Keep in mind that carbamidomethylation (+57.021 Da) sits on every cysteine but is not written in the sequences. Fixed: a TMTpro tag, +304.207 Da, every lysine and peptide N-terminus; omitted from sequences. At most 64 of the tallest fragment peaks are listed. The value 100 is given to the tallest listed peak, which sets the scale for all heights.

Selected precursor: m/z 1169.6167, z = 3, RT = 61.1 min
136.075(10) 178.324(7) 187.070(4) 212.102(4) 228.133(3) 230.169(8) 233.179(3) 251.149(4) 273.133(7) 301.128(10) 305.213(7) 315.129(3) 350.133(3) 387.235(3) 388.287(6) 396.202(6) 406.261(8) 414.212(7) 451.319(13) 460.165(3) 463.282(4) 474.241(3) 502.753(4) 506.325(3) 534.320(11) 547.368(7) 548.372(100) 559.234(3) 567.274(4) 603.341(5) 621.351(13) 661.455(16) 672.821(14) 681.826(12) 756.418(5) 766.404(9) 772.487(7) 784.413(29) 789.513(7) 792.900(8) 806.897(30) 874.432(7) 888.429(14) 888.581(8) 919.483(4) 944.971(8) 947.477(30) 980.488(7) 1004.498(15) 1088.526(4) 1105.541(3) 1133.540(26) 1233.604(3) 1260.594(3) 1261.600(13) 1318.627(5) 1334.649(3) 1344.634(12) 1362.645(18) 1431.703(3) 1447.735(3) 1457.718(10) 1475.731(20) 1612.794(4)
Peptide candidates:
1) TGASYYGEQTLHYIATN(deam)GESAVVQLPK | 85%
2) TGASYYGEQTLHYIATNGESAVVQLPK at M+1 | 10%
Elemental formula: C145[13C]14H246N34[15N]4O50
Calculated monoisotopic mass: 3505.8226 Da
Matched intensity: 83%
Backbone bonds with an ion: 22 of 26
Source protein: Eukaryotic translation initiation factor 2A (EIF2A, Q9BY44)
Measured neutral mass: 3505.828 Da
Order not shown by the fragments: T16-N17, G18-A21
Fragment matches for the leading candidate: 451.32: y1, 548.37: y2, 661.46: y3, 789.51: y4, 888.58: y5, 406.26: b1, 463.28: b2, 534.32: b3, 621.35: b4, 784.41: b5, 947.48: b6, 1004.50: b7, 1133.54: b8, 1261.60: b9, 1362.65: b10, 1475.73: b11, 1612.79: b12, 806.90: b12^2+, 888.43: b13^2+, 944.97: b14^2+, 980.49: b15^2+, 1088.53: b17^2+, 1260.59: b21^2+, 772.49: y4-17, 603.34: b4-18, 766.40: b5-18, 1344.63: b10-18, 1457.72: b11-18, 506.33: a3, 756.42: a5, 919.48: a6, 1105.54: a8, 1233.60: a9, 1334.65: a10, 1447.74: a11, 187.07: int GE, 228.13: int VQ, 251.15: int LH, 273.13: int HY-28, 301.13: int HY, 315.13: int GEQ, 350.13: int YGE, 414.21: int LHY, 136.08: Y immonium, 305.21: intact tag

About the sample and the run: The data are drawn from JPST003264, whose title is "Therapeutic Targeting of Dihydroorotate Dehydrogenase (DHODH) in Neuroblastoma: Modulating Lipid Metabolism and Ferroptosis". Taxon: Homo sapiens. The study tests whether the multi-kinase inhibitor Regorafenib acts through DHODH inhibition in neuroblastoma. Proteomes of SK-N-BE(2)C cells treated with Regorafenib or DMSO were compared with DHODH shRNA knockdown and LacZ control cells, three biological replicates each. All samples were multiplexed in one TMTpro 18-plex set and fractionated. Enzyme used for proteolysis: trypsin. Note that the data were acquired on Orbitrap Fusion Lumos with HCD fragmentation.